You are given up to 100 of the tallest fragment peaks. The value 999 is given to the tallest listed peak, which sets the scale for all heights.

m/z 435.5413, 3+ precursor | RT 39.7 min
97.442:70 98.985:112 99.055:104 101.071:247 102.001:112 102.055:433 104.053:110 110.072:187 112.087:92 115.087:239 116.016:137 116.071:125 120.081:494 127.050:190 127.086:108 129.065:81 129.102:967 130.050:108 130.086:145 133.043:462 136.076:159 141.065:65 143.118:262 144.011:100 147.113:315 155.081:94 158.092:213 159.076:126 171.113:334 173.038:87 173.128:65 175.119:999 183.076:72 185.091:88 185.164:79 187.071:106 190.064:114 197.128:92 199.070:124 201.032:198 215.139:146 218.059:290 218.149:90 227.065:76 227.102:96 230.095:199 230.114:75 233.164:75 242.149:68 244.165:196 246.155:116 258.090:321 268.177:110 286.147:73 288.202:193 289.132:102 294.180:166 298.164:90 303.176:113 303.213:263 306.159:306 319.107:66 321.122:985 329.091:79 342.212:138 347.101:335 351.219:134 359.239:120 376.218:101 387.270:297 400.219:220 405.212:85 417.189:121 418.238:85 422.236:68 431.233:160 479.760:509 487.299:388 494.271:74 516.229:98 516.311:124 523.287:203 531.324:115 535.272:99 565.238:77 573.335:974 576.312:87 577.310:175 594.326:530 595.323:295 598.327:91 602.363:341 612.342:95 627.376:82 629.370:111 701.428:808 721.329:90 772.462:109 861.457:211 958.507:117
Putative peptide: C[+57.0215]GEPC[+57.0215]KGEVLR [confident, 99%]
Precursor error: +0.6 ppm | Bond coverage: 9 of 10 | Precursor neutral mass: 1303.602 Da | Order taken from the database: C1-G2
Fragment annotation: 102.06: immonium E, 112.09: immonium R-17, 133.04: a1, 158.09: y1-17, 175.12: y1, 190.06: a2, 218.06: b2, 288.20: y2, 319.11: a3, 329.09: b3-18, 342.21: y6-18(2+), 347.10: b3, 351.22: y6(2+), 387.27: y3, 431.23: y7(2+), 479.76: y8(2+), 516.31: y4, 535.27: y9-18(2+), 573.34: y5, 701.43: y6, 861.46: y7, 958.51: y8

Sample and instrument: The biological material was derived from Mus musculus. The proteins were cleaved with trypsin. Instrument: Q Exactive Plus, HCD.